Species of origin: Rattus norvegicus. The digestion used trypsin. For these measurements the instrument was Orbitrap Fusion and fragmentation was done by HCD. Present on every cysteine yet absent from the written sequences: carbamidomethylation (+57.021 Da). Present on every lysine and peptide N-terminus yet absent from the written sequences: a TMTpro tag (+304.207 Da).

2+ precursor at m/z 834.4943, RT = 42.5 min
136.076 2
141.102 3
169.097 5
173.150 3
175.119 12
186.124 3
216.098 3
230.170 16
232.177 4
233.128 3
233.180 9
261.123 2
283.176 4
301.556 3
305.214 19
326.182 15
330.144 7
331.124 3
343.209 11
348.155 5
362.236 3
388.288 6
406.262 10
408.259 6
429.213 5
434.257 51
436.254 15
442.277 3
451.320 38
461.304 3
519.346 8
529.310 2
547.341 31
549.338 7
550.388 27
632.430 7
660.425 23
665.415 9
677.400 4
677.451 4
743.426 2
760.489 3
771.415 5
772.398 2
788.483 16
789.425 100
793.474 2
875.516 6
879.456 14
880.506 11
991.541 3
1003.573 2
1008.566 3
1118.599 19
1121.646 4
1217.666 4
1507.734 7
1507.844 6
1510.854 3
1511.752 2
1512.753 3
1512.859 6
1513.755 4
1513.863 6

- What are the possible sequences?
  ELLQSQDVK
Estimated probability: 0.99
Close rivals: nothing close

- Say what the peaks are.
  - 434.257: b1
- 451.320: y1
- 547.341: b2
- 550.388: y2
- 660.425: b3
- 305.214: intact tag
- 1118.599: b7
- 788.483: b4
- 880.506: y5
- 406.262: a1
- 665.415: y3
- 519.346: a2
- 632.430: a3
- 875.516: b5
- 1217.666: b8
- 1121.646: y7
- 1008.566: y6
- 760.489: a4
- 991.541: y6-17
- 216.098: internal QS
- 331.124: internal SQD
- 1003.573: b6
- 793.474: y4

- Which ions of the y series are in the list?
  y1, y2, y3, y4, y5, y6 and y7.

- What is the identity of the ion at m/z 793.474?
  The ion y4 gives the peak at m/z 793.474; it corresponds to the last 4 residues (QDVK), charge 1+.

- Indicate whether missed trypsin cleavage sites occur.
  No missed sites.

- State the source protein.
  Cap binding complex dependent translation initiation factor (Ctif, D3ZD47), residues 534 to 542.